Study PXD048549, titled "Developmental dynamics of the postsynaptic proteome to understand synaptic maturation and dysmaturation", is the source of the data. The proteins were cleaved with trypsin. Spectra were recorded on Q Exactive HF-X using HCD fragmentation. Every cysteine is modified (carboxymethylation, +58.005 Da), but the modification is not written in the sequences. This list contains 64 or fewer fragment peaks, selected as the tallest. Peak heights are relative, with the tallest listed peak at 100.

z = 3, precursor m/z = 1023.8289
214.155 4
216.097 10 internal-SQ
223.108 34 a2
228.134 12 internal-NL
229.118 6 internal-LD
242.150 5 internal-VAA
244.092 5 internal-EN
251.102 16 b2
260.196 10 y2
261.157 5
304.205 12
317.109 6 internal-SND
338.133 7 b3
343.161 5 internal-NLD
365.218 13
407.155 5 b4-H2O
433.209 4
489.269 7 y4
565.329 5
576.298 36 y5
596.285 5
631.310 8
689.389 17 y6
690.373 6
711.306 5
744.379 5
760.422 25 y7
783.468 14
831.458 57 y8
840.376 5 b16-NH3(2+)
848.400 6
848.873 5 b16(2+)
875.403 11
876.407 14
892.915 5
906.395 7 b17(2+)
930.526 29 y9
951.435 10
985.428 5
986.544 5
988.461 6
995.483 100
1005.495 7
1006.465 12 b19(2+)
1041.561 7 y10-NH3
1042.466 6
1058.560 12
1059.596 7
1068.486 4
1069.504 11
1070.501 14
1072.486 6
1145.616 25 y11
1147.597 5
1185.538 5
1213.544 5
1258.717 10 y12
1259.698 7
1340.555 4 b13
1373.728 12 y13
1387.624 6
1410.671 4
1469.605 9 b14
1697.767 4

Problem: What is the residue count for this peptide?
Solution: 29 residues.

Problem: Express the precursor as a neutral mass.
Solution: Neutral mass = 3 × (m/z − 1.00728) = 3068.465 Da.

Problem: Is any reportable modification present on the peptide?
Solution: Yes. Present: oxidation on M10.

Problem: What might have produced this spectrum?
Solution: SYSSSSGSLM[Oxidation]HSLENLDLSQVAAISNDLK
Estimated confidence: 99%
Competing matches: none found

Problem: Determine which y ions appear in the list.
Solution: y2, y4, y5, y6, y7, y8, y9, y11, y12 and y13.

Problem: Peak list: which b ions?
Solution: b2, b3, b13, b14, b16, b17 and b19.

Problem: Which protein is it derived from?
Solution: Neurofilament light polypeptide (NEFL, F6UX82, Callithrix jacchus), residues 56 to 84.

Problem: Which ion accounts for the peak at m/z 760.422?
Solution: That peak, m/z 760.422, is y7: the last 7 residues (AISNDLK), charge 1+.